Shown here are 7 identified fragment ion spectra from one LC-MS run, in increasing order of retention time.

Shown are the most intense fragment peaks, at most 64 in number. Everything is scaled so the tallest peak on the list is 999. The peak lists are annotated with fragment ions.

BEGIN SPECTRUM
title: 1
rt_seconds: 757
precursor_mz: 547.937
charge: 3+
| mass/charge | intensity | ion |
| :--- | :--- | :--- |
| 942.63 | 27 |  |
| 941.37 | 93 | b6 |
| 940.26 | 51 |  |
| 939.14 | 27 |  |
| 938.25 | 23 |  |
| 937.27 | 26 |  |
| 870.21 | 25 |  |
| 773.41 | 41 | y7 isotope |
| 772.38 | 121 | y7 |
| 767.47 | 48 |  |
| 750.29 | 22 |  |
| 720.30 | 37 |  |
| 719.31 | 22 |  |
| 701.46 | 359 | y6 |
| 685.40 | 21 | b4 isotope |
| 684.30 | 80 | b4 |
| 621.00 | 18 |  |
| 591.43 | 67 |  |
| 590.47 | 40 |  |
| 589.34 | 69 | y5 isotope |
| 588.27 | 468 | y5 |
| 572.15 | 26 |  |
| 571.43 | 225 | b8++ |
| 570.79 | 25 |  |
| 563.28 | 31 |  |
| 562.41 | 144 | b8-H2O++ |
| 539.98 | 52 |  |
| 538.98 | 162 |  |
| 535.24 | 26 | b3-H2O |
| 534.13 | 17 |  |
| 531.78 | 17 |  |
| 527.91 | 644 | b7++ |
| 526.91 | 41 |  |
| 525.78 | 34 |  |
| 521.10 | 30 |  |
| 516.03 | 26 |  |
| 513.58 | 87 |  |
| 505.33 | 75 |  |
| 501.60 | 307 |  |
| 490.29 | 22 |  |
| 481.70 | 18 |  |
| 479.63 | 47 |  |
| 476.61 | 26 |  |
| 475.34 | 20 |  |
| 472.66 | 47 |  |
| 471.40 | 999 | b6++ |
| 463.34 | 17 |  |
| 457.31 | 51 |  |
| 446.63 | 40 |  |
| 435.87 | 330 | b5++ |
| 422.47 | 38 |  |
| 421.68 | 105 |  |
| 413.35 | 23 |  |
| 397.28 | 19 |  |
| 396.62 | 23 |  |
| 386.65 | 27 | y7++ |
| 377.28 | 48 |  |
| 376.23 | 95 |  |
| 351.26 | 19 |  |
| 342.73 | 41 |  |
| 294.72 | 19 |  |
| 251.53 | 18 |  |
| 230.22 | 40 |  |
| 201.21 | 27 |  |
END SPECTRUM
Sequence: (+229.16)-HGEMWAISPNDR (90%)
Mods: a TMT 6/10/11-plex tag on the N-terminus
Chemical formula: C68[13C]4H109N20[15N]O21S
Share of listed intensity explained: 63%

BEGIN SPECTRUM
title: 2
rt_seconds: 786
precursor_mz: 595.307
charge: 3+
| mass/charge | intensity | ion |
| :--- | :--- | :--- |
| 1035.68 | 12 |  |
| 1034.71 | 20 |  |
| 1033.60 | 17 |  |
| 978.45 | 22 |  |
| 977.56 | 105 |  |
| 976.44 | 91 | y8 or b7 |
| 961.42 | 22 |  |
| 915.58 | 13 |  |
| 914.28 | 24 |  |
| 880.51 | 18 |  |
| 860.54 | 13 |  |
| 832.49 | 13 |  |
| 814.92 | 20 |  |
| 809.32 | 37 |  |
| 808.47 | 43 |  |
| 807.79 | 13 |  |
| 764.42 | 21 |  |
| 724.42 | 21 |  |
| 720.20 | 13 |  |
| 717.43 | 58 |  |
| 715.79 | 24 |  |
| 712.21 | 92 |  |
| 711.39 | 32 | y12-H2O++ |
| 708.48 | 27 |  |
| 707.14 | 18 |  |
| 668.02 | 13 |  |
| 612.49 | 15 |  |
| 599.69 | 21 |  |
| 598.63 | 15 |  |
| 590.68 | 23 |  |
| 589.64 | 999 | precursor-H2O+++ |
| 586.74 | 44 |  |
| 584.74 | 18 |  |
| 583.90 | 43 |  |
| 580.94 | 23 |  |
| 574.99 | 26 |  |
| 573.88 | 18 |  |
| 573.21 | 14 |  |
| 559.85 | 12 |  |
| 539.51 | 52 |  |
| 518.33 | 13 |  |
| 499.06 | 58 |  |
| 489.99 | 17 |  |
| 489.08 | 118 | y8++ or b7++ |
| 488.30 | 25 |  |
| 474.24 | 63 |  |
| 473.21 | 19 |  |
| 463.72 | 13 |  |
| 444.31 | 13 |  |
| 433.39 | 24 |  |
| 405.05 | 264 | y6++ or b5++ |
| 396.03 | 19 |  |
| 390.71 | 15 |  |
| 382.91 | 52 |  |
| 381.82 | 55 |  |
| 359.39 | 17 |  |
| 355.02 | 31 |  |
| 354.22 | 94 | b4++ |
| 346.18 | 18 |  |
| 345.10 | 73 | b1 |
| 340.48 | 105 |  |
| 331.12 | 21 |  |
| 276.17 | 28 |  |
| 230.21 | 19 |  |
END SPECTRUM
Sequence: (+229.16)-DQPHTPAWNAVYR (85%)
Mods: a TMT 6/10/11-plex tag on the N-terminus
Chemical formula: C78[13C]4H119N22[15N]O22
Share of listed intensity explained: 51%

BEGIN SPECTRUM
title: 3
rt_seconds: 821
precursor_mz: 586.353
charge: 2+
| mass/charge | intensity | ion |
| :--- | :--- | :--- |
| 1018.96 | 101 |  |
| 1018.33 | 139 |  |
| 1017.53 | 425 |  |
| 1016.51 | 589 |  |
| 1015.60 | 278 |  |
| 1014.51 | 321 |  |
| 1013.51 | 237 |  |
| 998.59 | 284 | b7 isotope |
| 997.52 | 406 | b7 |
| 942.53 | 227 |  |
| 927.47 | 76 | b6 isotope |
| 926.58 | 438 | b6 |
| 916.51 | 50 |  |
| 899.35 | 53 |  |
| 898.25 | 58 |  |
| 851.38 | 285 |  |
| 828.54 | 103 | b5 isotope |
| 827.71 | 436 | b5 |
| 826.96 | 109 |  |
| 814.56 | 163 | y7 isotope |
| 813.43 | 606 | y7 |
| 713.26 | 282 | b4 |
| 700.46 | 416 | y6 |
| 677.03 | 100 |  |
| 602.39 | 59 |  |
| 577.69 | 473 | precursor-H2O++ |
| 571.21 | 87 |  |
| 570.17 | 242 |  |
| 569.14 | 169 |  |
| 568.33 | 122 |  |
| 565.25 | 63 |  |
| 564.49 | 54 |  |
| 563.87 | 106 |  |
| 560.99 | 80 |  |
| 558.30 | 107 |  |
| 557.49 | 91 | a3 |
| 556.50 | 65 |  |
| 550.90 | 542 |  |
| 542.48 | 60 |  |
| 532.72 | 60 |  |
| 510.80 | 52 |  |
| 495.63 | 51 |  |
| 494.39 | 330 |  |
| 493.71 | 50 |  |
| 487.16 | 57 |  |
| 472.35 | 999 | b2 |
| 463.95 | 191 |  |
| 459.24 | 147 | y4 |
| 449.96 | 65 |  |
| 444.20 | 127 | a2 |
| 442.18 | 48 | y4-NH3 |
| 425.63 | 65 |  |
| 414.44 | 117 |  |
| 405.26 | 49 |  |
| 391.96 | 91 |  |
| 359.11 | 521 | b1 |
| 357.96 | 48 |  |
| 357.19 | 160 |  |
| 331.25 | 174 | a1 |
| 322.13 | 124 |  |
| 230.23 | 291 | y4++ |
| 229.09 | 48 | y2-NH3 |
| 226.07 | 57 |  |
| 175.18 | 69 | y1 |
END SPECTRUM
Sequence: (+229.16)-EILQNVAR (99%)
Mods: a TMT 6/10/11-plex tag on the N-terminus
Chemical formula: C48[13C]4H91N14[15N]O15
Share of listed intensity explained: 50%

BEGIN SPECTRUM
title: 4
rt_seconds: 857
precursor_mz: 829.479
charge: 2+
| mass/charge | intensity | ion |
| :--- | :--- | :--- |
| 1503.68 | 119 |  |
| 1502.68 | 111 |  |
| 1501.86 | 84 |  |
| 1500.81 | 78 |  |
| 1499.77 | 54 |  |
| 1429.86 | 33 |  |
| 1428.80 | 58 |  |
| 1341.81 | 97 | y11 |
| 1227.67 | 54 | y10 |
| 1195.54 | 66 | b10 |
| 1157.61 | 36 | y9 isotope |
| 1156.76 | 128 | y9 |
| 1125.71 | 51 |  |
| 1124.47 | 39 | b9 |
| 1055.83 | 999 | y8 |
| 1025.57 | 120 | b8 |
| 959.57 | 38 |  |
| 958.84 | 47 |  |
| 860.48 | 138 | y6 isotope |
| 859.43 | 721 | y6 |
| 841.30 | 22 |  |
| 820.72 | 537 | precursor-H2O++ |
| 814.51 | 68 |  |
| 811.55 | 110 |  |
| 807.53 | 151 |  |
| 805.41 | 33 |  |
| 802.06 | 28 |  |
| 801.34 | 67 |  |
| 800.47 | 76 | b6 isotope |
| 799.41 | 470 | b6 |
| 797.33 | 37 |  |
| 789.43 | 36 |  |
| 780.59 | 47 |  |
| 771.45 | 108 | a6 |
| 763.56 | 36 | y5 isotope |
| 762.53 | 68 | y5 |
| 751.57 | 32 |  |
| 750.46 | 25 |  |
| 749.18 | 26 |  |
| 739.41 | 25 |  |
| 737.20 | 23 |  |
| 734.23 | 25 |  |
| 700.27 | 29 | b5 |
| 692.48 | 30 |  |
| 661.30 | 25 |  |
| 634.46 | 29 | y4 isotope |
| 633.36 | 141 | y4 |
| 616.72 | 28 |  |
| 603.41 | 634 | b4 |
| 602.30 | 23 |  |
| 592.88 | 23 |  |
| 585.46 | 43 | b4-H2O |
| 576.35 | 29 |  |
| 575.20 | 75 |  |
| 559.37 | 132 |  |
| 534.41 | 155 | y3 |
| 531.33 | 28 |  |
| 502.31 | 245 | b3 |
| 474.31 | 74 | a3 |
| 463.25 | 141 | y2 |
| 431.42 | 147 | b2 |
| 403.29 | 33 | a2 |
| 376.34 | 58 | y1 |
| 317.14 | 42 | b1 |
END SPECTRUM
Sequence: (+229.16)-SNATPVPEVASK(+229.16) (99%)
Mods: a TMT 6/10/11-plex tag on the N-terminus and a TMT 6/10/11-plex tag on K12
Chemical formula: C67[13C]8H126N16[15N]2O23
Share of listed intensity explained: 75%

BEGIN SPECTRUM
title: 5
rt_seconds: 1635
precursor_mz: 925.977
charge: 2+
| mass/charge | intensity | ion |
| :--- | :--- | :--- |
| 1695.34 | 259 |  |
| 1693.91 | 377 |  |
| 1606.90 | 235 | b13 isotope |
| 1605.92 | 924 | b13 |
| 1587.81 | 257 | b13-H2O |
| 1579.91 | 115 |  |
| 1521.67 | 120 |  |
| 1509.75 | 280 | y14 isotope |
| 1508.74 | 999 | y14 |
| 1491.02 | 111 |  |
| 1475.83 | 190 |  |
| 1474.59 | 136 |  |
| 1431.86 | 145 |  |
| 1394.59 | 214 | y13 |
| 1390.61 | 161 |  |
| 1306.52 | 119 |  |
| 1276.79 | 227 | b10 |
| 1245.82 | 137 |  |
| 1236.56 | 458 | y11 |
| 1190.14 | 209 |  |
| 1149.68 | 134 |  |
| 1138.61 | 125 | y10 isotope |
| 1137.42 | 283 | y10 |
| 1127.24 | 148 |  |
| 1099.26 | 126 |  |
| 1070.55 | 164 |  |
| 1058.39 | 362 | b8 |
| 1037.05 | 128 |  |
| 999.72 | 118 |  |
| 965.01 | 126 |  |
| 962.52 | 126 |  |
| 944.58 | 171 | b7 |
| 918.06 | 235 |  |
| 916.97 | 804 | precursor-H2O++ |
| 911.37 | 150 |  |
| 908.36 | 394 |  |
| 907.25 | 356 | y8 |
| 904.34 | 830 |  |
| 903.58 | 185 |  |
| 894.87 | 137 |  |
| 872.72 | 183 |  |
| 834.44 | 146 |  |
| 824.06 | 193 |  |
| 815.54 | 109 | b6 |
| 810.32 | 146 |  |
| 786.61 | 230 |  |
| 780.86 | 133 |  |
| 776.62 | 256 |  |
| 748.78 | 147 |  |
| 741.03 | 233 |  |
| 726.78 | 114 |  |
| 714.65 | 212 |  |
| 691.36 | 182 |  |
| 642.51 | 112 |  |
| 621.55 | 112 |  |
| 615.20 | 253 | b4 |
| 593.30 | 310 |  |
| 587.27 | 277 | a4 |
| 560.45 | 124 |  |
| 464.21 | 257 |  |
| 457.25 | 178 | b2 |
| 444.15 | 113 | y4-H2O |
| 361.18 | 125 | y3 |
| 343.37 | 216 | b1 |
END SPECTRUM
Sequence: (+229.16)-INGTVTENMSLTDAR (99%)
Mods: a TMT 6/10/11-plex tag on the N-terminus
Chemical formula: C73[13C]4H132N21[15N]O28S
Share of listed intensity explained: 46%

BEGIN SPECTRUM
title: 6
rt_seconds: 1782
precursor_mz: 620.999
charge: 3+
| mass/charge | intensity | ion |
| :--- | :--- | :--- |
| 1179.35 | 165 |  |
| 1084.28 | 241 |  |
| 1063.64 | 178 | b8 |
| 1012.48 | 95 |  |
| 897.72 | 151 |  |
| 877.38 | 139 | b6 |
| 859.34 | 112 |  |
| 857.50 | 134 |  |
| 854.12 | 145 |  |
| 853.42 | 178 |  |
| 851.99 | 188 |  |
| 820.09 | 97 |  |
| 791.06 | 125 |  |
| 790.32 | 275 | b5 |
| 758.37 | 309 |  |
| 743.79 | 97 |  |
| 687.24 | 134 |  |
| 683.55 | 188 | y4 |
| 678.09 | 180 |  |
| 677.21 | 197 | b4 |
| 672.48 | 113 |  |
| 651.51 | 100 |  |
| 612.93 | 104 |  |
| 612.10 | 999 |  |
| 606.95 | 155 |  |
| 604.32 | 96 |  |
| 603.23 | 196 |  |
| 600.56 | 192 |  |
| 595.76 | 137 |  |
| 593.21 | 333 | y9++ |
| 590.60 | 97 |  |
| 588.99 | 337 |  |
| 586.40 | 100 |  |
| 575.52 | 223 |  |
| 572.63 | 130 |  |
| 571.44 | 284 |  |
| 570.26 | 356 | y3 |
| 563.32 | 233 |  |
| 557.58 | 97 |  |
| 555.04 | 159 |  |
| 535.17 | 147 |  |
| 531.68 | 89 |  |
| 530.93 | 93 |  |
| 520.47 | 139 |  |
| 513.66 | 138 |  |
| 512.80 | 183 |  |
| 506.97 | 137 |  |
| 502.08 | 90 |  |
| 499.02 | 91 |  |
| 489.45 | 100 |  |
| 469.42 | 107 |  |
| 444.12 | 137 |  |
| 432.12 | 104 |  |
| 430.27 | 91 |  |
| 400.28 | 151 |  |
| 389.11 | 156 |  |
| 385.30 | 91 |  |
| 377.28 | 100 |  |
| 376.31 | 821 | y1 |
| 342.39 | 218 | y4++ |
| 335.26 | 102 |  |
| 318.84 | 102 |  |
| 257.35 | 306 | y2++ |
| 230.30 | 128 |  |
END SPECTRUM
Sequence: (+229.16)-FGNELSADDLGHK(+229.16) (99%)
Mods: a TMT 6/10/11-plex tag on the N-terminus and a TMT 6/10/11-plex tag on K13
Chemical formula: C76[13C]8H131N19[15N]2O26
Share of listed intensity explained: 26%

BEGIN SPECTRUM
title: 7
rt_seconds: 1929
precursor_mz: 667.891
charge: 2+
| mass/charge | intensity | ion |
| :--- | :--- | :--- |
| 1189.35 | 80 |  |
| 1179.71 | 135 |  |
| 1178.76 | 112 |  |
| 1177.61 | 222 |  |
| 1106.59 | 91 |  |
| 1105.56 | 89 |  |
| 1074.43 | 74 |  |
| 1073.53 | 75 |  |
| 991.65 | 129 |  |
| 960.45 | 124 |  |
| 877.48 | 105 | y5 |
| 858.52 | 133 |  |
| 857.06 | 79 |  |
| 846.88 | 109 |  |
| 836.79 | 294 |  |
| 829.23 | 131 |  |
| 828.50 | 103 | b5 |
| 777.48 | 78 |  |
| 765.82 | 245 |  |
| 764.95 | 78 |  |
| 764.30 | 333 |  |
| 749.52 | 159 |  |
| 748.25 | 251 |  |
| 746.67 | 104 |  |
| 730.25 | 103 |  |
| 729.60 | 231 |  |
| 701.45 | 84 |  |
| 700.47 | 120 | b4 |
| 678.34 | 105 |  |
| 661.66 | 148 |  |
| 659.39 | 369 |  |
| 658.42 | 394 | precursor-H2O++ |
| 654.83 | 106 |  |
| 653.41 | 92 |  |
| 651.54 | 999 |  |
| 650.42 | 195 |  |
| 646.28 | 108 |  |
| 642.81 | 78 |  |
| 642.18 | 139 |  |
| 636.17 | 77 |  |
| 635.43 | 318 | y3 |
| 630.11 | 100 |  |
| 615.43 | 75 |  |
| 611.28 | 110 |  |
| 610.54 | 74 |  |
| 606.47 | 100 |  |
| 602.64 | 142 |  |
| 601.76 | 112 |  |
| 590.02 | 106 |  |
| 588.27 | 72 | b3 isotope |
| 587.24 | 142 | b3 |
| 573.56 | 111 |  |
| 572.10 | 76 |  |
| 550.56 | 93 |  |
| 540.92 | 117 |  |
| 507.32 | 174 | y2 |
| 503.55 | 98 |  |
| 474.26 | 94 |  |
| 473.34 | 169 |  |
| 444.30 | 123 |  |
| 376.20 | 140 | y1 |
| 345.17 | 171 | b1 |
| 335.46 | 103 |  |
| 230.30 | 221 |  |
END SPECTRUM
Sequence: (+229.16)-DLEIQMK(+229.16) (98%)
Mods: a TMT 6/10/11-plex tag on the N-terminus and a TMT 6/10/11-plex tag on K7
Chemical formula: C53[13C]8H105N11[15N]2O17S
Share of listed intensity explained: 18%

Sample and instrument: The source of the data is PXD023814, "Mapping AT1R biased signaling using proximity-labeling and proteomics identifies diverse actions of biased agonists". The specimen is from Homo sapiens. The study maps proteins near the angiotensin II type 1 receptor (AT1R) after stimulation with six ligands of different bias (full agonist, partial agonist, G protein-biased and beta-arrestin-biased agonists) at 90 s, 10 min and 60 min, using APEX peroxidase proximity labeling in receptor-overexpressing cells. Biotinylated proteins were enriched and quantified by multiplexed TMT proteomics, with four independent experiments per time point. Sample details: material: cells (streptavidin-enriched proximity-labeled proteins); genotype: doxycycline-inducible AT1R-APEX overexpression; extract: biotin-streptavidin enrichment; method: TMT multiplexed labeling, Orbitrap. Peptides were generated by digestion with trypsin. The peptide ions were fragmented by CID. Low-resolution MS/MS; allow 0.5 m/z on fragment masses.